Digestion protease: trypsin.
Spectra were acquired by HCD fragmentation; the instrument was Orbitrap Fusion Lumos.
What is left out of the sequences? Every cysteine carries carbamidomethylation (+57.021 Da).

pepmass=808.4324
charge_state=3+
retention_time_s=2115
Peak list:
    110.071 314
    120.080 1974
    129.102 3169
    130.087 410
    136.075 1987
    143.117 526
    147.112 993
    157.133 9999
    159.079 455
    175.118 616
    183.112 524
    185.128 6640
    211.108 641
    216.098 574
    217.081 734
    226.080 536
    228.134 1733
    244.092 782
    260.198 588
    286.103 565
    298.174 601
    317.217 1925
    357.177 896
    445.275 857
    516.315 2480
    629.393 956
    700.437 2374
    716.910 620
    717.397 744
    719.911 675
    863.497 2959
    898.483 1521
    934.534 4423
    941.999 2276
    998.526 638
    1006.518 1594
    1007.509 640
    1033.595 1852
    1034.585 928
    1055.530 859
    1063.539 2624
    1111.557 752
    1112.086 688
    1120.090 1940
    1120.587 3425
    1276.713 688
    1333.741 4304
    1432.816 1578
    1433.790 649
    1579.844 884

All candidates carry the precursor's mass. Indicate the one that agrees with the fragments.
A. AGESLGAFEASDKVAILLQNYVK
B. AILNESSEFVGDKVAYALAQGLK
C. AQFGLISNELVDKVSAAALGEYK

B, that is, AILNESSEFVGDKVAYALAQGLK.

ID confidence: firm
Fragment matches: imm F (120.080), y1-18 (129.102), y1-17 (130.087), imm Y (136.075), y1 (147.112), a2 (157.133), b2 (185.128), int NE-28 (216.098), int ES (217.081), int NE-18 (226.080), int LN (228.134), int NE (244.092), y2 (260.198), y3 (317.217), int LNE (357.177), y4 (445.275), y5 (516.315), y6 (629.393), y7 (700.437), y14^2 (716.910), y8 (863.497), y17^2 (898.483), y9 (934.534), y18^2 (941.999), y19^2 (1006.518), y10 (1033.595), y20^2 (1063.539), y21-17^2 (1111.557), y21^2 (1120.090), y21^2 13C (1120.587), y12 (1276.713), y13 (1333.741), y14 (1432.816)